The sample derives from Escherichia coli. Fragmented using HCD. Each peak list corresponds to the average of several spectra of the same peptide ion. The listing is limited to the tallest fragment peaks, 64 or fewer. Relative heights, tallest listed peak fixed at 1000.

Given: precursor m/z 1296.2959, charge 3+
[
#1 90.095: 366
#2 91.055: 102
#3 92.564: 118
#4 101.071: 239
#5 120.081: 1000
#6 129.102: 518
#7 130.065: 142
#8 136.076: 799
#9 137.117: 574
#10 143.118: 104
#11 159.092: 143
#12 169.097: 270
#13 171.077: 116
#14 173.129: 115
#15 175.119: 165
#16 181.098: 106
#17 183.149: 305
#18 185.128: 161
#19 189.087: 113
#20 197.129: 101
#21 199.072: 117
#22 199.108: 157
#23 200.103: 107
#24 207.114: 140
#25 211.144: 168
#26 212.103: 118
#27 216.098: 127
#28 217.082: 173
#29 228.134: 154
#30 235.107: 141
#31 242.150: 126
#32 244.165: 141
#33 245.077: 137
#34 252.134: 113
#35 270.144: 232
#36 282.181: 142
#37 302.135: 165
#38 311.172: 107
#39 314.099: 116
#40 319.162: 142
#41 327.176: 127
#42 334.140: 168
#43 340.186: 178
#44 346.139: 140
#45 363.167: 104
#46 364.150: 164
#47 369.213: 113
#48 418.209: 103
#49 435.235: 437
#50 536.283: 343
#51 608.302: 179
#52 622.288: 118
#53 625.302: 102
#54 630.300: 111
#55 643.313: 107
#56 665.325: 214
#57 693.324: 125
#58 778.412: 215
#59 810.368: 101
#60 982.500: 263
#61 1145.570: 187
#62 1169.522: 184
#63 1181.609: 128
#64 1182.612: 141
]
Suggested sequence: VCPIETPEGPN[Deamidated]IGLIN[Deamidated]SLSVYAQTNEYGFLETPYR
Posterior probability: 0.20
Next best: VCPIETPEGPNIGLIN[Deamidated]SLSVYAQTN[Deamidated]EYGFLETPYR 0.20; VCPIETPEGPN[Deamidated]IGLINSLSVYAQTN[Deamidated]EYGFLETPYR 0.20
The peaks do not settle the modification site.
Ion assignments (first sequence): 101.071: imm. Q | 120.081: imm. F | 136.076: imm. Y | 175.119: y1 | 340.186: int. PIE | 363.167: int. YAQ | 418.209: y3-NH3 | 435.235: y3 | 536.283: y4 | 625.302: b6-H2O | 643.313: b6 | 665.325: y5 | 778.412: y6 | 982.500: y8 | 1145.570: y9